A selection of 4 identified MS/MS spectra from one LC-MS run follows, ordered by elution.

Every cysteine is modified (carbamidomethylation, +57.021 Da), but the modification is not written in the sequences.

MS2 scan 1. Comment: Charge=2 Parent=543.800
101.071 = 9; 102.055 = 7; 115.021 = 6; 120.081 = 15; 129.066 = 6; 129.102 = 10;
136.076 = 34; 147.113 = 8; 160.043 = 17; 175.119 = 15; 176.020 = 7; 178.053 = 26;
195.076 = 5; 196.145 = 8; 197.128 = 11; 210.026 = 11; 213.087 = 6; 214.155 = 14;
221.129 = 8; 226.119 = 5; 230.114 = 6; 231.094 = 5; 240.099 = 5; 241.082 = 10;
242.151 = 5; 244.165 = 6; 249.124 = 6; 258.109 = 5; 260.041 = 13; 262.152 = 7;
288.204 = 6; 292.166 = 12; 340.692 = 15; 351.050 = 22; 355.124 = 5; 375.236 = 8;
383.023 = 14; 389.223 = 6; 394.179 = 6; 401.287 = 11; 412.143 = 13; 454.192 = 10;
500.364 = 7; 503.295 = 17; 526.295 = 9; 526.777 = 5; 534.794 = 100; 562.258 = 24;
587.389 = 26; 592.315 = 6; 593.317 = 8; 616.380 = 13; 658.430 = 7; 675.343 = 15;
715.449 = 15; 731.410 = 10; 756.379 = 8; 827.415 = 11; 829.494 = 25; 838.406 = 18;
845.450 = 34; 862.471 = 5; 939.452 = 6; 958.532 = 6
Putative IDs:
1) QENGASVILR (very strong)
Fragment assignments: 101.071 [a1], 102.055 [imm E], 175.119 [y1], 230.114 [a2], 240.099 [b2-H2O], 241.082 [b2-NH3], 258.109 [b2], 288.204 [y2], 355.124 [b3-NH3], 401.287 [y3], 412.143 [b4-NH3], 500.364 [y4], 534.794 [precursor-H2O++], 587.389 [y5], 658.430 [y6], 715.449 [y7], 829.494 [y8], 958.532 [y9]

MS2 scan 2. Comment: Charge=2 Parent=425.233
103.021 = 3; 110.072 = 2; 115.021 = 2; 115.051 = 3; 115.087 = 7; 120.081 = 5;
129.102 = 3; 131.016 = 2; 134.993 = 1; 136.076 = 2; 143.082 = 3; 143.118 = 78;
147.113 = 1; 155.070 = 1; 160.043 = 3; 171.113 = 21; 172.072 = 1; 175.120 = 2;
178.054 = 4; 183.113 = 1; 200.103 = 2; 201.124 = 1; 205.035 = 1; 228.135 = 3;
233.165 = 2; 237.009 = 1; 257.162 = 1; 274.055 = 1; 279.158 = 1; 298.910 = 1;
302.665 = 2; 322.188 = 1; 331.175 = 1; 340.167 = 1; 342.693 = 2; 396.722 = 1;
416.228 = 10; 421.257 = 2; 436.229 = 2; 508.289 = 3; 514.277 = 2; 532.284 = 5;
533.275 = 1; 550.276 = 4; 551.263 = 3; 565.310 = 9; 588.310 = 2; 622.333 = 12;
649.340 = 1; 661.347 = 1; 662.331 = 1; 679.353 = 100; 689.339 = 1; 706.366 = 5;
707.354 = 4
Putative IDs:
1) GLGNFVSR (very strong)
Fragment assignments: 120.081 [imm F], 143.118 [a2], 171.113 [b2], 172.072 [int GN], 175.120 [y1], 228.135 [b3], 302.665 [y5-H2O++], 331.175 [y6-H2O++], 396.722 [y7++], 416.228 [precursor-H2O++], 508.289 [y4], 588.310 [b6], 622.333 [y5], 661.347 [y6-H2O], 662.331 [y6-NH3], 679.353 [y6]

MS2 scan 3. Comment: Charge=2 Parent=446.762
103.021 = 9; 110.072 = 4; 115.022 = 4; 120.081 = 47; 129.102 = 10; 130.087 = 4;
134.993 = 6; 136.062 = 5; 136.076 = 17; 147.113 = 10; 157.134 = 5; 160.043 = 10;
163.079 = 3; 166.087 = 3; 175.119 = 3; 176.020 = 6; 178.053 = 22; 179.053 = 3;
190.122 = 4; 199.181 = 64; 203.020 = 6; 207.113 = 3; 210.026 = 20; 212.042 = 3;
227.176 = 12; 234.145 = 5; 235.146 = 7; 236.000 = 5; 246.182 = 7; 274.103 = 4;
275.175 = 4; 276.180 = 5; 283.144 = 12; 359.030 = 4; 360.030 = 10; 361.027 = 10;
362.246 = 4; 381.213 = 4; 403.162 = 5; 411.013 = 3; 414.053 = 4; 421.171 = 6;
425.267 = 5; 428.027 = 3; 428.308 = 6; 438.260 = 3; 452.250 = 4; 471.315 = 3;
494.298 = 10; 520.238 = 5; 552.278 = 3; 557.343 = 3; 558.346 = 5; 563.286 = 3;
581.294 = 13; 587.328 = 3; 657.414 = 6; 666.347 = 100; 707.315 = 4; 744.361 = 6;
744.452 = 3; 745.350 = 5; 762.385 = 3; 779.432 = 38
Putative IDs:
1) IIGDTFVK (strong)
Fragment assignments: 120.081 [imm F], 129.102 [y1-H2O], 130.087 [y1-NH3], 147.113 [y1], 199.181 [a2], 227.176 [b2], 246.182 [y2], 274.103 [int GDT], 381.213 [b4-H2O], 421.171 [int GDTF], 494.298 [y4], 666.347 [y6], 779.432 [y7]

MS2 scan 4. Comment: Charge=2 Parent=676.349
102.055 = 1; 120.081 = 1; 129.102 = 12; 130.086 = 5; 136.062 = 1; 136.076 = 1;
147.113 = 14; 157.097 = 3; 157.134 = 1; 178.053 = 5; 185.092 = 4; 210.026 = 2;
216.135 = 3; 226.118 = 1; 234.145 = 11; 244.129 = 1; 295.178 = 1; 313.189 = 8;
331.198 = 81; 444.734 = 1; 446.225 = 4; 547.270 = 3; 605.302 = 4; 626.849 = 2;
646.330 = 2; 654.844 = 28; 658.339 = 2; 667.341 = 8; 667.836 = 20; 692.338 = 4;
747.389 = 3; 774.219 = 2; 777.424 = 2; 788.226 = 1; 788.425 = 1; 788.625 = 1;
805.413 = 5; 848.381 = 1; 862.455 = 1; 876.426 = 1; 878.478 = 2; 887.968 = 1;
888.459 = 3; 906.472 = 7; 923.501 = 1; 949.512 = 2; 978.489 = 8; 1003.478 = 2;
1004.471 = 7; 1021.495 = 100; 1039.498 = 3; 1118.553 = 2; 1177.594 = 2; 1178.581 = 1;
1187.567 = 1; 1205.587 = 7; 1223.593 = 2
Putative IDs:
1) KNNHIVAEDPSK (very strong)
Fragment assignments: 102.055 [imm E], 129.102 [y1-H2O], 130.086 [y1-NH3], 147.113 [y1], 157.097 [int PS-CO], 185.092 [int PS], 216.135 [y2-H2O], 226.118 [b2-NH3], 234.145 [y2], 313.189 [y3-H2O], 331.198 [y3], 444.734 [b8-H2O++], 446.225 [y4], 667.341 [precursor-H2O++], 667.836 [precursor-NH3++], 777.424 [b7], 878.478 [a8], 888.459 [b8-H2O], 906.472 [b8], 978.489 [y9-NH3], 1003.478 [b9-H2O], 1004.471 [b9-NH3], 1021.495 [b9], 1118.553 [b10], 1177.594 [a11], 1187.567 [b11-H2O], 1205.587 [b11], 1223.593 [y11]

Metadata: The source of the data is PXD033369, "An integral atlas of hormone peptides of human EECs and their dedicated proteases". The sample is from Homo sapiens. Sample conditions: genotype: wild type. Proteolysis was carried out with trypsin. The measurements were made on Orbitrap Exploris 480.